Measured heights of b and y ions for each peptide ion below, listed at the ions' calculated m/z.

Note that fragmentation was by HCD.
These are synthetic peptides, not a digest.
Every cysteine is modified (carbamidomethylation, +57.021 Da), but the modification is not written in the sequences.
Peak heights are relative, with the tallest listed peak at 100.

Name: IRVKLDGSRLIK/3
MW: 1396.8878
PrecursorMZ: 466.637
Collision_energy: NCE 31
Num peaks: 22
147.11 58 y1
249.18 6 b4^2
260.20 8 y2
270.19 9 b2
305.72 30 b5^2
337.22 83 y6^2
363.24 43 b6^2
369.26 6 b3
394.73 11 y7^2
451.28 17 y8^2
497.36 43 b4
513.31 30 b9^2
564.86 6 y10^2
569.86 45 b10^2
610.44 9 b5
616.41 6 y5
626.40 100 b11^2
642.91 4 y11^2
673.44 43 y6
725.47 45 b6
788.46 32 y7
901.55 6 y8

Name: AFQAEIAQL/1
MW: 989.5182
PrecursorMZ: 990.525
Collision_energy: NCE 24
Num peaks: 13
219.11 1 b2
260.16 4 y2
331.20 3 y3
347.17 15 b3
418.21 16 b4
444.28 9 y4
547.25 77 b5
573.32 6 y5
644.36 6 y6
660.34 100 b6
731.37 85 b7
772.42 6 y7
859.43 48 b8

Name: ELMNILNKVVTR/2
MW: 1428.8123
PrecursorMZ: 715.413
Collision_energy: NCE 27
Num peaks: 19
175.12 15 y1
243.13 37 b2
276.17 11 y2
374.17 7 b3
375.24 15 y3
474.30 23 y4
488.22 18 b4
528.83 27 y9^2
594.35 81 y10^2
601.30 24 b5
602.40 10 y5
650.89 17 y11^2
716.44 37 y6
829.53 100 y7
942.61 33 y8
1055.59 9 b9
1056.65 39 y9
1187.69 15 y10
1255.71 7 b11

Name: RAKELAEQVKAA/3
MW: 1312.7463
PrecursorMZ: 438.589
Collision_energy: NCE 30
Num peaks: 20
161.09 100 y2
228.15 10 b2
243.15 24 b4^2
289.19 46 y3
299.69 61 b5^2
335.21 24 b6^2
356.24 44 b3
388.26 22 y4
399.73 10 b7^2
415.24 22 y8^2
463.76 41 b8^2
485.28 63 b4
513.29 54 b9^2
516.31 24 y5
645.36 22 y6
669.40 22 b6
716.39 27 y7
798.45 17 b7
926.51 22 b8
1025.57 27 b9

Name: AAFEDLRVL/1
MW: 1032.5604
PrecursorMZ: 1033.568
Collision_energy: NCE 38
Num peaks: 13
143.08 3 b2
231.17 6 y2
290.15 17 b3
387.27 34 y3
419.19 6 b4
500.36 100 y4
534.22 18 b5
615.38 8 y5
647.30 3 b6
803.40 15 b7
891.49 2 y7
902.47 2 b8
962.53 1 y8

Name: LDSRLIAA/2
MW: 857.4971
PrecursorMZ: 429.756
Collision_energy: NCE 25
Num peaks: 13
161.09 59 y2
229.12 20 b2
274.18 2 y3
293.17 7 b5^2
349.71 11 b6^2
385.23 10 b7^2
472.25 6 b4
543.36 2 y5
585.34 36 b5
630.39 57 y6
698.42 100 b6
745.42 65 y7
769.46 38 b7

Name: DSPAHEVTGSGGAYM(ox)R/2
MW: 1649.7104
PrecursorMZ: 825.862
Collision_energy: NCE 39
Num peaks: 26
175.12 65 y1
203.07 10 b2
300.12 16 b3
371.16 26 b4
485.22 6 y3
508.22 94 b5
548.24 3 b12^2
613.28 6 y5
637.26 100 b6
640.79 16 y12^2
670.30 10 y6
676.31 6 y13^2
724.83 6 y14^2
736.33 35 b7
757.33 10 y7
768.35 6 y15^2
814.35 29 y8
837.37 6 b8
894.40 3 b9
915.40 55 y9
1014.47 39 y10
1095.47 6 b12
1143.51 26 y11
1166.51 6 b13
1280.57 6 y12
1351.61 3 y13

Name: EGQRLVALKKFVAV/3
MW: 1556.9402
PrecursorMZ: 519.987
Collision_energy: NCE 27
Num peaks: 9
118.09 50 y1
189.12 67 y2
438.29 17 y8^2
683.38 17 b6
685.42 100 b12^2
691.45 33 y6
720.94 100 b13^2
754.42 17 b7
875.57 17 y8

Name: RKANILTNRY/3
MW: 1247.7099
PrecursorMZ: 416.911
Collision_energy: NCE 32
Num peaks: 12
182.08 3 y1
235.65 2 b4^2
285.20 2 b2
292.19 5 b5^2
338.18 2 y2
356.24 7 b3
452.23 13 y3
470.28 35 b4
553.27 100 y4
583.37 23 b5
666.36 47 y5
779.44 3 y6

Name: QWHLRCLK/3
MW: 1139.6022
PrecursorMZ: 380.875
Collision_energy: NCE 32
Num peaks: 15
147.11 51 y1
260.20 9 y2
288.67 13 y4^2
315.15 1 b2
345.21 52 y5^2
361.20 5 b5^2
413.74 100 y6^2
420.23 13 y3
441.21 7 b6^2
497.76 19 b7^2
506.78 6 y7^2
565.29 2 b4
576.33 23 y4
689.41 36 y5
826.47 7 y6

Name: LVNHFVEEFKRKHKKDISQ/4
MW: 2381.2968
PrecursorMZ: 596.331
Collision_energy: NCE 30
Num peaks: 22
147.08 100 y1
213.16 20 b2
234.11 16 y2
327.20 7 b3
464.26 8 b4
590.31 11 y5
611.33 5 b5
640.35 7 y15^3
679.38 7 b16^3
686.04 14 y16^3
700.38 8 b11^2
707.92 5 y11^2
717.07 7 b17^3
724.06 24 y17^3
746.08 14 b18^3
757.08 9 y18^3
764.43 11 b12^2
772.44 11 y12^2
836.96 14 y13^2
886.49 9 y14^2
960.03 20 y15^2
961.05 8 b15^2

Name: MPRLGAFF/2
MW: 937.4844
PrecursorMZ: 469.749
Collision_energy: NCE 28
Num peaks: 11
166.09 76 y1
313.15 23 y2
313.68 4 b6^2
385.20 3 b3
404.23 5 y7^2
498.29 2 b4
555.31 4 b5
626.34 79 b6
710.40 8 y6
773.41 100 b7
807.45 72 y7